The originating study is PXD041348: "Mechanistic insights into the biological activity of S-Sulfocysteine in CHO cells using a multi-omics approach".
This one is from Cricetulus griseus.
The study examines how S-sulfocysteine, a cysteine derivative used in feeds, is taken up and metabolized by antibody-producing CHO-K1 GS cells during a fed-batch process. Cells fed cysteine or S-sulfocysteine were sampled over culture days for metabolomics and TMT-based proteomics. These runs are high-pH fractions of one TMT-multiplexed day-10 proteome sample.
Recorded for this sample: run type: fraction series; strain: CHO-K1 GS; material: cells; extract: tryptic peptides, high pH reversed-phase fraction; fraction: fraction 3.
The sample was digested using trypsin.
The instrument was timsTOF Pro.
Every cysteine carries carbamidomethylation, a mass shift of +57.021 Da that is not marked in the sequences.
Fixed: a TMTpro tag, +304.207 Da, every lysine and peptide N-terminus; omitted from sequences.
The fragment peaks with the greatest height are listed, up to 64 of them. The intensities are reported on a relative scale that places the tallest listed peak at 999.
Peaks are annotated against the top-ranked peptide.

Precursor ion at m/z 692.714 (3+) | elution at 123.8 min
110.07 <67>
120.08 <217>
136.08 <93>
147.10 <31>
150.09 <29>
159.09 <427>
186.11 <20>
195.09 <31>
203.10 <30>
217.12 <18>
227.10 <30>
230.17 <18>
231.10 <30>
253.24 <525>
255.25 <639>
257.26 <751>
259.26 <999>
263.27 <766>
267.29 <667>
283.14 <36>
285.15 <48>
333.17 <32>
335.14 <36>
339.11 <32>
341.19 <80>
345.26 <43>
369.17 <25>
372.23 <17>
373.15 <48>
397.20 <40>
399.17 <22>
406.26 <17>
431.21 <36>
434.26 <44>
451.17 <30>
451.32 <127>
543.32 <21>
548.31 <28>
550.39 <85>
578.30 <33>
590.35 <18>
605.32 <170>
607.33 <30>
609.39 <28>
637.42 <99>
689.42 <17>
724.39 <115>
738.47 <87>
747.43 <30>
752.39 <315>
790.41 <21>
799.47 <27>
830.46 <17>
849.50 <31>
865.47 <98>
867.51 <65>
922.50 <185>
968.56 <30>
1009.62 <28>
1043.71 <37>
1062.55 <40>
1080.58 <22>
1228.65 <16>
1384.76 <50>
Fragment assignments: y1 +K (451.32), y2 +V (550.39), y3 +S (637.42), y4 +T (738.47), y5 +E (867.51), y6 +T (968.56), b1 +E (434.26), b2 +N (548.31), b3 +G (605.32), b4 +F (752.39), b5 +I (865.47), b6 +G (922.50), y5-18 (849.50), a1 (406.26), a4 (724.39), imm F (120.08), imm W (159.09)
Putative peptide: ENGFIGWTETSVK
Chance of being right: 99%
Molecular formula: C82[13C]14H148N18[15N]4O28
Intensity explained: 27%
Bonds covered: 12 of 12
Protein match: Ras-related protein Rab (Rab29, A0A3L7HKW6)
Taxon: Cricetulus griseus
Order not shown by the fragments: none